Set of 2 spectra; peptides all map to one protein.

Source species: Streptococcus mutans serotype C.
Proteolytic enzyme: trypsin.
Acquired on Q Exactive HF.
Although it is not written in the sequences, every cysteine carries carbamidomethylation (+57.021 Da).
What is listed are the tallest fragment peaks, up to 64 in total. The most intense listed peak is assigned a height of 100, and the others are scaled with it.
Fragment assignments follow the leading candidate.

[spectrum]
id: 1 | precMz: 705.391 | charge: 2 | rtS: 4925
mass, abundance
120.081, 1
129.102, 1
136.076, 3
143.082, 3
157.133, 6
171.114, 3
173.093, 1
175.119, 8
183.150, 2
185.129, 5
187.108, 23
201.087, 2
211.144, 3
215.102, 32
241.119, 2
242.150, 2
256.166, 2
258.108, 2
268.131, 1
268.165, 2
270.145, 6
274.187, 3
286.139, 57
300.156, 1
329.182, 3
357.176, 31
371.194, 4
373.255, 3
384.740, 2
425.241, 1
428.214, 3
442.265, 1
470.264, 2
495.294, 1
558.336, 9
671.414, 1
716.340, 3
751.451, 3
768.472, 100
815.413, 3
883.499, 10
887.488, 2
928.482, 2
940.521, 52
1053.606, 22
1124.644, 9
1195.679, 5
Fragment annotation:
* 143.082 = AA internal
* 157.133 = AL-CO internal
* 171.114 = VA internal
* 175.119 = y1
* 183.150 = PI-CO internal
* 185.129 = AL internal
* 187.108 = a2
* 211.144 = PI internal
* 215.102 = b2
* 242.150 = VAA internal
* 256.166 = AAL internal
* 268.131 = b3-H2O
* 268.165 = PIG internal
* 274.187 = y2
* 286.139 = b3
* 329.182 = a4
* 357.176 = b4
* 373.255 = y3
* 384.740 = y7^2
* 442.265 = a5
* 470.264 = b5
* 495.294 = PIGQV internal
* 558.336 = y5
* 671.414 = y6
* 751.451 = y7-NH3
* 768.472 = y7
* 883.499 = y8
* 940.521 = y9
* 1053.606 = y10
* 1124.644 = y11
* 1195.679 = y12
Leading candidate: DVAALGDPIGQVVR (confidence 99%)

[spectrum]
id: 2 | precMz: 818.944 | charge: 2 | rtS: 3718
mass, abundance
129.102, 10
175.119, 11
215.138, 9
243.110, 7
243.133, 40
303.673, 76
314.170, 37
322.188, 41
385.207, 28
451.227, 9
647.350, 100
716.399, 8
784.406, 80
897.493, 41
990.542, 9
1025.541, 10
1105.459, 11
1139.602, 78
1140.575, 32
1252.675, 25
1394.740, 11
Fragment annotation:
* 175.119 = y1
* 215.138 = a2
* 243.110 = NQ internal
* 243.133 = b2
* 314.170 = b3
* 322.188 = y2
* 385.207 = b4
* 451.227 = y3
* 647.350 = y5
* 784.406 = y6
* 897.493 = y7
* 990.542 = b9
* 1025.541 = y8
* 1139.602 = y9
* 1252.675 = y10
* 1394.740 = y12
Leading candidate: LEAAINQIHPVEFR (confidence 99%)

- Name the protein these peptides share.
  Gamma-glutamyl phosphate reductase (proA, Q8DVM9).

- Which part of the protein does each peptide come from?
  DVAALGDPIGQVVR (84-97), LEAAINQIHPVEFR (275-288).

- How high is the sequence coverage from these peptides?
  In residues: 28 of 416, or 7%.